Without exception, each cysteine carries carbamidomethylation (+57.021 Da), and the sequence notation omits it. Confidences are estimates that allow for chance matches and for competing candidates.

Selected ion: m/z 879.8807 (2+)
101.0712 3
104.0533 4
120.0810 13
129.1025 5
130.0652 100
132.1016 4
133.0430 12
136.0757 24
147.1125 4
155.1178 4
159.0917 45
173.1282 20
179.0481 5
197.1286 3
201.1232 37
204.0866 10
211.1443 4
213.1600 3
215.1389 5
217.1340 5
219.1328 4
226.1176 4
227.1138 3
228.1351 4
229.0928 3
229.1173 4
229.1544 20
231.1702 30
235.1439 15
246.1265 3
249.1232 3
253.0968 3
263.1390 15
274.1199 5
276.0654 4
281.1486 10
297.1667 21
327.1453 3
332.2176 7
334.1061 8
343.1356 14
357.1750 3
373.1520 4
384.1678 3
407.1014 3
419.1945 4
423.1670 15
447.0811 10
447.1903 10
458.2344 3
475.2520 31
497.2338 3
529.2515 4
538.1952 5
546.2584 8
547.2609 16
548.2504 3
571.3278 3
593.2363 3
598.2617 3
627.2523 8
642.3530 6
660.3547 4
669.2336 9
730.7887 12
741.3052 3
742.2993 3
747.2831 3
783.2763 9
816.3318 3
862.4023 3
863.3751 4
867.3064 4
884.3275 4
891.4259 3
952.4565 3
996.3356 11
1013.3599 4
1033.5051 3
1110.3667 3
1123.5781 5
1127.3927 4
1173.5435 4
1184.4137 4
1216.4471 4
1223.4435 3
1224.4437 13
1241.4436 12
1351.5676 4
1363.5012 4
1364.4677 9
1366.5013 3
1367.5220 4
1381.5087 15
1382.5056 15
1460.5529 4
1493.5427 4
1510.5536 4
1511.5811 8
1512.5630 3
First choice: VYCDMNTENGGWTVI
Estimated confidence: very high, 99%
Alternative assignments: none found
Elemental formula: C75H111N19O26S2
Precursor error: +4.5 ppm
Explained intensity: 33%
Backbone bonds with an ion: 13 of 14
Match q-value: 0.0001
Taxon: Homo sapiens
Peptide ends: one end was not made by the enzyme
Stretches of unproven order: V1-Y2
Interpreted peaks: immonium M = 104.0533, y1 = 132.1016, immonium C(cam) = 133.0430, immonium Y = 136.0757, immonium W = 159.0917, y2-H2O = 213.1600, int NGG = 229.0928, y2 = 231.1702, a2 = 235.1439, b2 = 263.1390, y3 = 332.2176, int CDM = 407.1014, b3 = 423.1670, b4 = 538.1952, b5 = 669.2336, b6 = 783.2763, b7-NH3 = 867.3064, b7 = 884.3275, b8-NH3 = 996.3356, b8 = 1013.3599, b9-NH3 = 1110.3667, b9 = 1127.3927, b10 = 1184.4137, b11-H2O = 1223.4435, b11-NH3 = 1224.4437, b11 = 1241.4436, b13-H2O = 1510.5536, b13-NH3 = 1511.5811

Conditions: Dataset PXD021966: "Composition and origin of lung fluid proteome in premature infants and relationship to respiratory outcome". Sample source (organism): Homo sapiens. Sample conditions: material: tracheal aspirate; clinical group: intubated premature infant with lung injury. Digest: trypsin. The measurements used Q Exactive as the mass spectrometer and HCD for fragmentation.